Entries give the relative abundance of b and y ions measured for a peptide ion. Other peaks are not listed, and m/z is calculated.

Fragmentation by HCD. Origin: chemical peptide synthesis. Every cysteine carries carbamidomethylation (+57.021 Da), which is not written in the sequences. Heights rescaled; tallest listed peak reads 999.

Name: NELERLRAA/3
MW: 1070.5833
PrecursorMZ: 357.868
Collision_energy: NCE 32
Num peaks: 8
161.0921 50 y2
244.0928 20 b2
293.6928 230 y5²⁺
317.1932 60 y3
358.2141 999 y6²⁺
414.7561 420 y7²⁺
430.2773 100 y4
479.2774 120 y8²⁺

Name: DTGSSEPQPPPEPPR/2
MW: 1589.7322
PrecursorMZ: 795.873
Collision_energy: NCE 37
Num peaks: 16
175.1190 70 y1
217.0819 130 b2
272.1717 20 y2
274.1034 30 b3
361.1354 60 b4
369.2245 450 y3
395.2163 240 y7²⁺
577.2100 40 b6
595.3198 110 y5
692.3726 240 y6
789.4254 999 y7
917.4839 20 y8
1014.5367 769 y9
1143.5793 40 y10
1230.6113 60 y11
1374.6648 20 y13

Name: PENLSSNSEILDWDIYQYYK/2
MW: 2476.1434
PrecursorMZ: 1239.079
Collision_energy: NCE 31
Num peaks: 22
147.1128 110 y1
227.1026 330 b2
310.1761 260 y2
341.1456 999 b3
454.2296 350 b4
473.2395 330 y3
541.2617 140 b5
601.2980 280 y4
742.3366 130 b7
764.3614 509 y5
829.3687 40 b8
877.4454 290 y6
958.4113 100 b9
992.4724 230 y7
1071.4952 150 b10
1178.5516 260 y8
1184.5793 40 b11
1293.5786 300 y9
1299.6063 80 b12
1406.6627 260 y10
1519.7467 100 y11
1648.7893 50 y12